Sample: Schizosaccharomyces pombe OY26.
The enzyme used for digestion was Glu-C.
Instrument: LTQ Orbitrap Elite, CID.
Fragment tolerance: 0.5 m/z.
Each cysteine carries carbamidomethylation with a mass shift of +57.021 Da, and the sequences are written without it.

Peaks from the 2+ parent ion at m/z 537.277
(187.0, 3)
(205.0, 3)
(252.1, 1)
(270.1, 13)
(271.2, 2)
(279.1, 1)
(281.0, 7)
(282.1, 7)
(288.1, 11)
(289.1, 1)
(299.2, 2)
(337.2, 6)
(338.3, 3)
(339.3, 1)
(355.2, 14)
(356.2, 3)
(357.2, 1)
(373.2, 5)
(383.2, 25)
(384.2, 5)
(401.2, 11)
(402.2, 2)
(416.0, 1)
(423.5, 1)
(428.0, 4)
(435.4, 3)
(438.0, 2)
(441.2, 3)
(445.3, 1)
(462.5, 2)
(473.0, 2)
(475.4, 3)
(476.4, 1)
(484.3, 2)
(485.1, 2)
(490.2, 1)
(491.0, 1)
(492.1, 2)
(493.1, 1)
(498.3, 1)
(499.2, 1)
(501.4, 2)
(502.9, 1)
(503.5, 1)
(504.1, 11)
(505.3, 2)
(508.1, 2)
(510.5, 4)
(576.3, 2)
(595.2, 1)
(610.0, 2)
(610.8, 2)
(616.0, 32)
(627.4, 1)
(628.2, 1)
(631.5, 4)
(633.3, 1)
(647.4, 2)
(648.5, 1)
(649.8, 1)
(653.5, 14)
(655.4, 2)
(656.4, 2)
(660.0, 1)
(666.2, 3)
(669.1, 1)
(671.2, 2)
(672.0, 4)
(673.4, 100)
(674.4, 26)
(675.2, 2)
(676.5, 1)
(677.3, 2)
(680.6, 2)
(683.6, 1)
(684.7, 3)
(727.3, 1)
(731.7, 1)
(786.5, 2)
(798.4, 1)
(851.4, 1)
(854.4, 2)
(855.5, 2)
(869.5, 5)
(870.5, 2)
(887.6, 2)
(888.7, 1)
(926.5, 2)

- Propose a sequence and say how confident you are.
  GETIPTKAAGE (confidence 99%)

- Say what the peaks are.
  - y2+, 205.0
- b3-H2O+, 270.1
- b3+, 288.1
- y7++, 337.2
- b7-H2O++, 355.2
- a4+, 373.2
- b4-H2O+, 383.2
- b4+, 401.2
- b4+ isotope, 402.2
- y5+, 475.4
- y5+ isotope, 476.4
- y7-H2O+, 655.4
- y7+, 673.4
- y7+ isotope, 674.4
- y8+, 786.5
- y9+, 887.6
- y9+ isotope, 888.7
- b10+, 926.5

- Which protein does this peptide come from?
  ATP synthase subunit H, mitochondrial (atp14, O59673), residues 77 to 87.

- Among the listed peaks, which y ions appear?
  y2, y5, y7, y8 and y9.